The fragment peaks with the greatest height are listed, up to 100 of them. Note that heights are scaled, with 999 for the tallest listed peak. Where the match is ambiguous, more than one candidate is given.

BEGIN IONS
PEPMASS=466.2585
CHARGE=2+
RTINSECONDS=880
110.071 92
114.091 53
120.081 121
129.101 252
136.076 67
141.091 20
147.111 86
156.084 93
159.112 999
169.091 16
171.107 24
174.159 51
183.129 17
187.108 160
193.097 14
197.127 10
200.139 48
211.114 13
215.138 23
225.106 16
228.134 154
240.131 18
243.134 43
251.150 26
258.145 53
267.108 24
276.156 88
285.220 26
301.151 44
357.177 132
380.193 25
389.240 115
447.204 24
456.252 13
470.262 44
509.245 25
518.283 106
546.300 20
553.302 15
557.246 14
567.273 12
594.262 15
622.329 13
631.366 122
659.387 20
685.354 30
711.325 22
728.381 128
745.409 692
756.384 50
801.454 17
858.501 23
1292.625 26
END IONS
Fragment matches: 147.111 is y1, 276.156 is y2, 389.240 is y3, 518.283 is y4, 631.366 is y5, 745.409 is y6, 187.108 is b2, 301.151 is b3, 129.101 is y1-18, 258.145 is y2-18, 728.381 is y6-17, 159.112 is a2, 200.139 is internal-NL-28, 215.138 is internal-LE-28, 228.134 is internal-NL, 243.134 is internal-LE, 357.177 is internal-NLE, 470.262 is internal-NLEI
Hits:
1) SVNLEIEK, probability 0.99
Mods: none
Chemical formula: C40H70N10O15
Calculated mass: 930.5022 Da
Cleavages seen: 6 of 7
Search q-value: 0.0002
Measured neutral mass: 930.502 Da

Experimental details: The peptides come from proteins digested with trypsin.